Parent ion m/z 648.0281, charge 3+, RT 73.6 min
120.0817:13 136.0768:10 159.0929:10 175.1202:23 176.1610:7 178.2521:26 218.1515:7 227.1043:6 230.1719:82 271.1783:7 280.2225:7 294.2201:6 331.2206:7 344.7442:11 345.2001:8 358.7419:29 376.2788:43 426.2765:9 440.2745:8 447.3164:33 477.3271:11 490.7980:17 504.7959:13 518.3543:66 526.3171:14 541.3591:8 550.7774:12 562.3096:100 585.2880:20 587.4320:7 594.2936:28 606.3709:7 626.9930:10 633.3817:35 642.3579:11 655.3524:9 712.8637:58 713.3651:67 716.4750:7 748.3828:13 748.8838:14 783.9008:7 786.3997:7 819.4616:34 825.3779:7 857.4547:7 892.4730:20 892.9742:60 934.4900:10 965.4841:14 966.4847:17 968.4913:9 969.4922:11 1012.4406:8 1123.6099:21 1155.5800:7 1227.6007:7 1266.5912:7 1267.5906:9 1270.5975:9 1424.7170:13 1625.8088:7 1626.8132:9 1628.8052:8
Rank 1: (tmt)-K(tmt)EYEDWDAAK(tmt), almost certain, 99%
Error: +8.9 ppm
Matched intensity: 60%
Taxon: Desulfitobacterium hafniense
Fragment annotation: imm Y 136.08, imm W 159.09, intact tag 230.17, b1++ 294.22, b2++ 358.74, y1 376.28, b3++ 440.27, y2 447.32, b4++ 504.80, y3 518.35, b5++ 562.31, b1 587.43, y4 633.38, parent-NH3+++ 642.36, b6++ 655.35, b7++ 712.86, b7++ M+1 713.37, b2 716.48, b8++ 748.38, b8++ M+1 748.88, b9++ 783.90, y5 819.46, y6 934.49, b5 1123.61, b7 1424.72

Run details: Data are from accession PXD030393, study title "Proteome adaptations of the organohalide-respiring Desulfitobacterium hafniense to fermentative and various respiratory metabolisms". Taxonomy: Desulfitobacterium hafniense DCB-2. Experimental condition: strain: DCB-2; material: cells; extract: OFF-Gel peptide fraction; fraction: 02. enzyme=trypsin. Mass spectrometer: Orbitrap Fusion Lumos. Fragmentation method: HCD.